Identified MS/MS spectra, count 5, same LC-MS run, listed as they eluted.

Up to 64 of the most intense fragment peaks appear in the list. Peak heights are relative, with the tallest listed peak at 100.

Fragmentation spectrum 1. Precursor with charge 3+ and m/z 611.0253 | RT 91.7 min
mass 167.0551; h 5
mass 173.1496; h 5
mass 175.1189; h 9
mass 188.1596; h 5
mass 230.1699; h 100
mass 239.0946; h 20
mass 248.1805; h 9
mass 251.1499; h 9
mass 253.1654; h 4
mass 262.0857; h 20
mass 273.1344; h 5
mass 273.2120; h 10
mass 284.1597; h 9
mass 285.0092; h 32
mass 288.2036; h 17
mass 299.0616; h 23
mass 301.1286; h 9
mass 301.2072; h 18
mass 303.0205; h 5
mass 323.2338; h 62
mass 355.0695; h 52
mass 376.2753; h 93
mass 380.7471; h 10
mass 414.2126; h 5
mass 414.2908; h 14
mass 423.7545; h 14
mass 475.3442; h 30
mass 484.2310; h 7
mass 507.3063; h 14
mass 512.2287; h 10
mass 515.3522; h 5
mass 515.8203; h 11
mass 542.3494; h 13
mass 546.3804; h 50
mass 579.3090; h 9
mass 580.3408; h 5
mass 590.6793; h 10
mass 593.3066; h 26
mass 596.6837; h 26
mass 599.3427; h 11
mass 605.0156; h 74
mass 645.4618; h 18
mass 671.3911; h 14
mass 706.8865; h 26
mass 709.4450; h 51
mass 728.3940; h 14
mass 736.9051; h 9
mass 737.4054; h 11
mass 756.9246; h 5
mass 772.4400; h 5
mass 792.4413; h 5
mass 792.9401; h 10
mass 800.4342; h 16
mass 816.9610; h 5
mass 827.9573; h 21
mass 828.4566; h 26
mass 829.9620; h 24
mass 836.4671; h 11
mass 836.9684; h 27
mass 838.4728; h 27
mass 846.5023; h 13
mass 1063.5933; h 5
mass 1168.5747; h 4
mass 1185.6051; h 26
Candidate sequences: {"[TMT6plex]-ALQEENRDLRK[TMT6plex] picked at isotope +1": "firm, 99%"}
Share of listed intensity explained: 44%; Cleavages seen: 8 of 10; Taxon: Homo sapiens
What each peak is:
mass 167.0551; h 5; ann none
mass 173.1496; h 5; ann none
mass 175.1189; h 9; ann none
mass 188.1596; h 5; ann none
mass 230.1699; h 100; ann whole tag
mass 239.0946; h 20; ann none
mass 248.1805; h 9; ann none
mass 251.1499; h 9; ann none
mass 253.1654; h 4; ann none
mass 262.0857; h 20; ann none
mass 273.1344; h 5; ann none
mass 273.2120; h 10; ann a1
mass 284.1597; h 9; ann none
mass 285.0092; h 32; ann none
mass 288.2036; h 17; ann none
mass 299.0616; h 23; ann none
mass 301.1286; h 9; ann none
mass 301.2072; h 18; ann b1
mass 303.0205; h 5; ann none
mass 323.2338; h 62; ann y3++
mass 355.0695; h 52; ann none
mass 376.2753; h 93; ann y1
mass 380.7471; h 10; ann y4++
mass 414.2126; h 5; ann none
mass 414.2908; h 14; ann b2
mass 423.7545; h 14; ann none
mass 475.3442; h 30; ann none
mass 484.2310; h 7; ann none
mass 507.3063; h 14; ann y6-NH3++
mass 512.2287; h 10; ann none
mass 515.3522; h 5; ann y2-NH3
mass 515.8203; h 11; ann y6++
mass 542.3494; h 13; ann b3
mass 546.3804; h 50; ann none
mass 579.3090; h 9; ann none
mass 580.3408; h 5; ann y7++
mass 590.6793; h 10; ann none
mass 593.3066; h 26; ann b8++
mass 596.6837; h 26; ann none
mass 599.3427; h 11; ann none
mass 605.0156; h 74; ann precursor-NH3+++
mass 645.4618; h 18; ann y3
mass 671.3911; h 14; ann b4
mass 706.8865; h 26; ann none
mass 709.4450; h 51; ann none
mass 728.3940; h 14; ann none
mass 736.9051; h 9; ann none
mass 737.4054; h 11; ann none
mass 756.9246; h 5; ann y10-NH3++
mass 772.4400; h 5; ann a5
mass 792.4413; h 5; ann none
mass 792.9401; h 10; ann none
mass 800.4342; h 16; ann b5
mass 816.9610; h 5; ann none
mass 827.9573; h 21; ann none
mass 828.4566; h 26; ann none
mass 829.9620; h 24; ann none
mass 836.4671; h 11; ann none
mass 836.9684; h 27; ann none
mass 838.4728; h 27; ann none
mass 846.5023; h 13; ann none
mass 1063.5933; h 5; ann none
mass 1168.5747; h 4; ann b8-NH3
mass 1185.6051; h 26; ann b8

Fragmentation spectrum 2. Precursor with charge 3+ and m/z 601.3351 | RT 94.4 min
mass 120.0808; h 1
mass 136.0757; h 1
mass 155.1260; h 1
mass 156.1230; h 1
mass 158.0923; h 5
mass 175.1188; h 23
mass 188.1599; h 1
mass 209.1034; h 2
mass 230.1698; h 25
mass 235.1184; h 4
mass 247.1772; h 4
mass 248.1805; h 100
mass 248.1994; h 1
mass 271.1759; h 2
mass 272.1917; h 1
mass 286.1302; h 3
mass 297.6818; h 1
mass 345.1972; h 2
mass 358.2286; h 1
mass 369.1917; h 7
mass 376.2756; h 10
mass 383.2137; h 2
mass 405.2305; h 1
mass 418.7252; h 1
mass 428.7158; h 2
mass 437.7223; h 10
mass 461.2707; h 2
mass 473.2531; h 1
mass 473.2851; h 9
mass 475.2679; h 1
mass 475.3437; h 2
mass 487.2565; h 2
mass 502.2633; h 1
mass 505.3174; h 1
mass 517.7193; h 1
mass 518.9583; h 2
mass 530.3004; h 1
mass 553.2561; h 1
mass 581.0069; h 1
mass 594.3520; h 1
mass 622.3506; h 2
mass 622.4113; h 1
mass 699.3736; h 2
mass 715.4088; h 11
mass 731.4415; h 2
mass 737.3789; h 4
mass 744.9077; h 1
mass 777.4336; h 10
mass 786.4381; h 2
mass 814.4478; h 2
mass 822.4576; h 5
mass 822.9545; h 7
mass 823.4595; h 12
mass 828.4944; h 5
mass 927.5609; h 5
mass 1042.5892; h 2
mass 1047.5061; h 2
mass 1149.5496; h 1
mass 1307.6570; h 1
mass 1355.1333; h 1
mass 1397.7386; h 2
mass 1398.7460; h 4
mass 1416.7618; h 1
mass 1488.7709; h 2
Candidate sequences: {"[TMT6plex]-HPSAHDVILEGAGLR picked at isotope +1": "firm, 99%"}
Share of listed intensity explained: 32%; Cleavages seen: 7 of 14; Taxon: Homo sapiens
What each peak is:
mass 120.0808; h 1; ann none
mass 136.0757; h 1; ann none
mass 155.1260; h 1; ann none
mass 156.1230; h 1; ann none
mass 158.0923; h 5; ann y1-NH3
mass 175.1188; h 23; ann y1
mass 188.1599; h 1; ann none
mass 209.1034; h 2; ann none
mass 230.1698; h 25; ann whole tag
mass 235.1184; h 4; ann none
mass 247.1772; h 4; ann none
mass 248.1805; h 100; ann none
mass 248.1994; h 1; ann none
mass 271.1759; h 2; ann y2-NH3
mass 272.1917; h 1; ann none
mass 286.1302; h 3; ann none
mass 297.6818; h 1; ann none
mass 345.1972; h 2; ann none
mass 358.2286; h 1; ann none
mass 369.1917; h 7; ann none
mass 376.2756; h 10; ann none
mass 383.2137; h 2; ann none
mass 405.2305; h 1; ann none
mass 418.7252; h 1; ann none
mass 428.7158; h 2; ann b6-H2O++
mass 437.7223; h 10; ann b6++
mass 461.2707; h 2; ann none
mass 473.2531; h 1; ann none
mass 473.2851; h 9; ann y5
mass 475.2679; h 1; ann none
mass 475.3437; h 2; ann none
mass 487.2565; h 2; ann b7++
mass 502.2633; h 1; ann none
mass 505.3174; h 1; ann none
mass 517.7193; h 1; ann none
mass 518.9583; h 2; ann none
mass 530.3004; h 1; ann none
mass 553.2561; h 1; ann none
mass 581.0069; h 1; ann none
mass 594.3520; h 1; ann a4
mass 622.3506; h 2; ann b4
mass 622.4113; h 1; ann none
mass 699.3736; h 2; ann none
mass 715.4088; h 11; ann y7
mass 731.4415; h 2; ann none
mass 737.3789; h 4; ann none
mass 744.9077; h 1; ann none
mass 777.4336; h 10; ann none
mass 786.4381; h 2; ann none
mass 814.4478; h 2; ann none
mass 822.4576; h 5; ann none
mass 822.9545; h 7; ann none
mass 823.4595; h 12; ann none
mass 828.4944; h 5; ann y8
mass 927.5609; h 5; ann y9
mass 1042.5892; h 2; ann y10
mass 1047.5061; h 2; ann none
mass 1149.5496; h 1; ann none
mass 1307.6570; h 1; ann none
mass 1355.1333; h 1; ann none
mass 1397.7386; h 2; ann none
mass 1398.7460; h 4; ann none
mass 1416.7618; h 1; ann y14-H2O
mass 1488.7709; h 2; ann none

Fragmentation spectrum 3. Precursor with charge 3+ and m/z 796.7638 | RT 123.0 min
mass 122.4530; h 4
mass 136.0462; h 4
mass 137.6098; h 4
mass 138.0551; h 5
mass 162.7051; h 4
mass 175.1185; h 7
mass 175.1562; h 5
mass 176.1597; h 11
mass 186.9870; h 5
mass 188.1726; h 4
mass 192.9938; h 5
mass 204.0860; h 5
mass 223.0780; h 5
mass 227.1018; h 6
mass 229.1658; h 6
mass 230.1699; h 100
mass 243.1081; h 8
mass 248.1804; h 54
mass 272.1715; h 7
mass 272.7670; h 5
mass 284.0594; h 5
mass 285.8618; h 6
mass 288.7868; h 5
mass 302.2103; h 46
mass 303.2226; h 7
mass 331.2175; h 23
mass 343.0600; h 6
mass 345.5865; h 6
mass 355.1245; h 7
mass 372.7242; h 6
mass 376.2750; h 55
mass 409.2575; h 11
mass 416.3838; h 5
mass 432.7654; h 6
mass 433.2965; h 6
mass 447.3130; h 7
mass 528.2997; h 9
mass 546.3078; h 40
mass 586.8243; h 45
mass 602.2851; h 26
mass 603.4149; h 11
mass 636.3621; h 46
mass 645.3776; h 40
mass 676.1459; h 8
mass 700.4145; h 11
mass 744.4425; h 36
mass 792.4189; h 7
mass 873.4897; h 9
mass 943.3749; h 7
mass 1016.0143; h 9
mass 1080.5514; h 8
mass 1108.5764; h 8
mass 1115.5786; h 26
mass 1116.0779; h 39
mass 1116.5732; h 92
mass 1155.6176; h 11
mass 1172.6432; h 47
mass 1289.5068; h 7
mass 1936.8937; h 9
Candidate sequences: {"[TMT6plex]-TSQVVEQDVPEEVDRAK[TMT6plex] picked at isotope +1": "firm, 99%"}
Share of listed intensity explained: 63%; Cleavages seen: 11 of 16; Taxon: Homo sapiens
What each peak is:
mass 122.4530; h 4; ann none
mass 136.0462; h 4; ann none
mass 137.6098; h 4; ann none
mass 138.0551; h 5; ann none
mass 162.7051; h 4; ann none
mass 175.1185; h 7; ann none
mass 175.1562; h 5; ann none
mass 176.1597; h 11; ann none
mass 186.9870; h 5; ann none
mass 188.1726; h 4; ann none
mass 192.9938; h 5; ann none
mass 204.0860; h 5; ann none
mass 223.0780; h 5; ann none
mass 227.1018; h 6; ann internal PE
mass 229.1658; h 6; ann none
mass 230.1699; h 100; ann whole tag
mass 243.1081; h 8; ann none
mass 248.1804; h 54; ann none
mass 272.1715; h 7; ann none
mass 272.7670; h 5; ann none
mass 284.0594; h 5; ann none
mass 285.8618; h 6; ann none
mass 288.7868; h 5; ann none
mass 302.2103; h 46; ann y3++
mass 303.2226; h 7; ann a1
mass 331.2175; h 23; ann b1
mass 343.0600; h 6; ann none
mass 345.5865; h 6; ann none
mass 355.1245; h 7; ann none
mass 372.7242; h 6; ann none
mass 376.2750; h 55; ann y1
mass 409.2575; h 11; ann y5++
mass 416.3838; h 5; ann none
mass 432.7654; h 6; ann none
mass 433.2965; h 6; ann none
mass 447.3130; h 7; ann y2
mass 528.2997; h 9; ann b3-H2O
mass 546.3078; h 40; ann b3
mass 586.8243; h 45; ann y8++
mass 602.2851; h 26; ann none
mass 603.4149; h 11; ann y3
mass 636.3621; h 46; ann y9++
mass 645.3776; h 40; ann b4
mass 676.1459; h 8; ann none
mass 700.4145; h 11; ann none
mass 744.4425; h 36; ann b5
mass 792.4189; h 7; ann none
mass 873.4897; h 9; ann b6
mass 943.3749; h 7; ann none
mass 1016.0143; h 9; ann none
mass 1080.5514; h 8; ann none
mass 1108.5764; h 8; ann none
mass 1115.5786; h 26; ann none
mass 1116.0779; h 39; ann none
mass 1116.5732; h 92; ann b8
mass 1155.6176; h 11; ann y8-NH3
mass 1172.6432; h 47; ann y8
mass 1289.5068; h 7; ann none
mass 1936.8937; h 9; ann none

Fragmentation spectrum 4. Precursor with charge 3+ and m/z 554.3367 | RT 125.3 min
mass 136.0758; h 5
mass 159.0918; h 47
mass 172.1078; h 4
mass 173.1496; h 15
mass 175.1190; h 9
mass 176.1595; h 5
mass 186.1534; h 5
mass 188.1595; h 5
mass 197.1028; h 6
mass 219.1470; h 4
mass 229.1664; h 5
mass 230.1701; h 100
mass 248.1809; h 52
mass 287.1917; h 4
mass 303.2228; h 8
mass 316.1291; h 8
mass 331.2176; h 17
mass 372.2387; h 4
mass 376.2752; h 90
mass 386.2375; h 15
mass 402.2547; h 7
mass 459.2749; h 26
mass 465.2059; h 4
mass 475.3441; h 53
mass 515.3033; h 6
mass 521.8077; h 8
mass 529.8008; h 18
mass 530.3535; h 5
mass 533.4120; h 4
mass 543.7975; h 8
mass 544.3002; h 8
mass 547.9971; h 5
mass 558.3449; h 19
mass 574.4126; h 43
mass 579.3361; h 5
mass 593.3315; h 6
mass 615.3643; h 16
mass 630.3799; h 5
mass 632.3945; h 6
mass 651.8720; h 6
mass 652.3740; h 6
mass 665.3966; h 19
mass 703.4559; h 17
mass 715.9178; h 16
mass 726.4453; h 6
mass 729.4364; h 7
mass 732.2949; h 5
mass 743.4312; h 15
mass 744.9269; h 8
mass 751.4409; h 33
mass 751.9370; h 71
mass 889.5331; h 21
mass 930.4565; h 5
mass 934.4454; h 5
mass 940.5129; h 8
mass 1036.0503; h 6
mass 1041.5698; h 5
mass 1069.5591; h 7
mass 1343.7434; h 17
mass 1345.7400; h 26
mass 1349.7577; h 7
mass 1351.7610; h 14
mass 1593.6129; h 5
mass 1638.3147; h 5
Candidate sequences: {"[TMT6plex]-TAGVGRWEVVK[TMT6plex] picked at isotope +1": "firm, 99%"}
Share of listed intensity explained: 55%; Cleavages seen: 10 of 10; Taxon: Homo sapiens
What each peak is:
mass 136.0758; h 5; ann none
mass 159.0918; h 47; ann Imm-W
mass 172.1078; h 4; ann none
mass 173.1496; h 15; ann none
mass 175.1190; h 9; ann none
mass 176.1595; h 5; ann none
mass 186.1534; h 5; ann none
mass 188.1595; h 5; ann none
mass 197.1028; h 6; ann none
mass 219.1470; h 4; ann none
mass 229.1664; h 5; ann none
mass 230.1701; h 100; ann whole tag
mass 248.1809; h 52; ann none
mass 287.1917; h 4; ann none
mass 303.2228; h 8; ann a1
mass 316.1291; h 8; ann internal WE
mass 331.2176; h 17; ann b1
mass 372.2387; h 4; ann none
mass 376.2752; h 90; ann y1
mass 386.2375; h 15; ann b6++
mass 402.2547; h 7; ann b2
mass 459.2749; h 26; ann b3
mass 465.2059; h 4; ann none
mass 475.3441; h 53; ann y2
mass 515.3033; h 6; ann none
mass 521.8077; h 8; ann none
mass 529.8008; h 18; ann none
mass 530.3535; h 5; ann a4
mass 533.4120; h 4; ann none
mass 543.7975; h 8; ann b8++
mass 544.3002; h 8; ann b8++ iso1
mass 547.9971; h 5; ann precursor-H2O+++
mass 558.3449; h 19; ann b4
mass 574.4126; h 43; ann y3
mass 579.3361; h 5; ann none
mass 593.3315; h 6; ann b9++
mass 615.3643; h 16; ann b5
mass 630.3799; h 5; ann none
mass 632.3945; h 6; ann none
mass 651.8720; h 6; ann none
mass 652.3740; h 6; ann none
mass 665.3966; h 19; ann y10++
mass 703.4559; h 17; ann y4
mass 715.9178; h 16; ann none
mass 726.4453; h 6; ann none
mass 729.4364; h 7; ann none
mass 732.2949; h 5; ann none
mass 743.4312; h 15; ann none
mass 744.9269; h 8; ann none
mass 751.4409; h 33; ann none
mass 751.9370; h 71; ann none
mass 889.5331; h 21; ann y5
mass 930.4565; h 5; ann none
mass 934.4454; h 5; ann none
mass 940.5129; h 8; ann b7-NH3
mass 1036.0503; h 6; ann none
mass 1041.5698; h 5; ann none
mass 1069.5591; h 7; ann b8-NH3
mass 1343.7434; h 17; ann none
mass 1345.7400; h 26; ann none
mass 1349.7577; h 7; ann none
mass 1351.7610; h 14; ann none
mass 1593.6129; h 5; ann none
mass 1638.3147; h 5; ann none

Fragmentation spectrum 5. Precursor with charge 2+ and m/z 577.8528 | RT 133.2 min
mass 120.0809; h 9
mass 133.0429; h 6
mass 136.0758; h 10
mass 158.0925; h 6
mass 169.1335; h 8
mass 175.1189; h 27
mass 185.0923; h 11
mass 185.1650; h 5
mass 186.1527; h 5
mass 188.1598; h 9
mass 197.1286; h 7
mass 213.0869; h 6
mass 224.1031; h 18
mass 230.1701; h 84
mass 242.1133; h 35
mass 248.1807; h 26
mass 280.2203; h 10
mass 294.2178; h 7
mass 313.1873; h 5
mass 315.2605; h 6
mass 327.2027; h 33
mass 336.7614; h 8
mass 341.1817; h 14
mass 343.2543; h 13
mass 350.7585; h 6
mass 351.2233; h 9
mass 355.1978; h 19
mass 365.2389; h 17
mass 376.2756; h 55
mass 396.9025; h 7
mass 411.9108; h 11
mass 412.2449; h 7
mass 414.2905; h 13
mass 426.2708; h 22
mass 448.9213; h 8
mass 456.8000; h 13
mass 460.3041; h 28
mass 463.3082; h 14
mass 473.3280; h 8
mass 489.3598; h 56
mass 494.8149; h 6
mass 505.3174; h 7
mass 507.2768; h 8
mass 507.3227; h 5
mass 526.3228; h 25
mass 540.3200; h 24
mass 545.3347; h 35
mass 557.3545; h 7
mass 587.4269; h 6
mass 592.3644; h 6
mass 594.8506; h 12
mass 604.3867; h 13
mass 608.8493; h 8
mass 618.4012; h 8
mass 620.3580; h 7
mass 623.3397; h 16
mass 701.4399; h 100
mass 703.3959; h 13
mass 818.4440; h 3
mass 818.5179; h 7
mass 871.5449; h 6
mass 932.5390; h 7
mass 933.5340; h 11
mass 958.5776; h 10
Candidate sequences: {"VPSGLPDLK[TMT6plex]": "firm, 99%"}
Share of listed intensity explained: 43%; Cleavages seen: 7 of 8; Taxon: Homo sapiens
What each peak is:
mass 120.0809; h 9; ann none
mass 133.0429; h 6; ann none
mass 136.0758; h 10; ann none
mass 158.0925; h 6; ann none
mass 169.1335; h 8; ann a2
mass 175.1189; h 27; ann none
mass 185.0923; h 11; ann none
mass 185.1650; h 5; ann none
mass 186.1527; h 5; ann none
mass 188.1598; h 9; ann none
mass 197.1286; h 7; ann b2
mass 213.0869; h 6; ann none
mass 224.1031; h 18; ann internal PSG-H2O
mass 230.1701; h 84; ann whole tag
mass 242.1133; h 35; ann internal PSG
mass 248.1807; h 26; ann none
mass 280.2203; h 10; ann none
mass 294.2178; h 7; ann none
mass 313.1873; h 5; ann a4
mass 315.2605; h 6; ann none
mass 327.2027; h 33; ann none
mass 336.7614; h 8; ann none
mass 341.1817; h 14; ann b4
mass 343.2543; h 13; ann none
mass 350.7585; h 6; ann none
mass 351.2233; h 9; ann y4++
mass 355.1978; h 19; ann internal PSGL
mass 365.2389; h 17; ann none
mass 376.2756; h 55; ann y1
mass 396.9025; h 7; ann none
mass 411.9108; h 11; ann none
mass 412.2449; h 7; ann none
mass 414.2905; h 13; ann none
mass 426.2708; h 22; ann none
mass 448.9213; h 8; ann none
mass 456.8000; h 13; ann none
mass 460.3041; h 28; ann none
mass 463.3082; h 14; ann none
mass 473.3280; h 8; ann none
mass 489.3598; h 56; ann y2
mass 494.8149; h 6; ann none
mass 505.3174; h 7; ann none
mass 507.2768; h 8; ann none
mass 507.3227; h 5; ann none
mass 526.3228; h 25; ann none
mass 540.3200; h 24; ann none
mass 545.3347; h 35; ann none
mass 557.3545; h 7; ann none
mass 587.4269; h 6; ann none
mass 592.3644; h 6; ann none
mass 594.8506; h 12; ann none
mass 604.3867; h 13; ann y3
mass 608.8493; h 8; ann none
mass 618.4012; h 8; ann none
mass 620.3580; h 7; ann none
mass 623.3397; h 16; ann none
mass 701.4399; h 100; ann y4
mass 703.3959; h 13; ann none
mass 818.4440; h 3; ann none
mass 818.5179; h 7; ann none
mass 871.5449; h 6; ann y6
mass 932.5390; h 7; ann none
mass 933.5340; h 11; ann none
mass 958.5776; h 10; ann y7

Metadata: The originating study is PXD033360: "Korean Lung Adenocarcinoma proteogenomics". The sample material stems from Homo sapiens. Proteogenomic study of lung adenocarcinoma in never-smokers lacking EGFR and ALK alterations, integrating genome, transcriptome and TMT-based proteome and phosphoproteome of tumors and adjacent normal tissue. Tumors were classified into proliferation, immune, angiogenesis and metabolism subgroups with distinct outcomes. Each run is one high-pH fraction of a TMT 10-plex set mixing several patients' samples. Experimental condition: material: lung tissue; clinical group: never-smoker lung adenocarcinoma without EGFR or ALK alteration; extract: tryptic peptides, high-pH reversed-phase fraction, global proteome; fraction: 12. The sample was digested using trypsin. Spectra were recorded on Q Exactive using HCD fragmentation.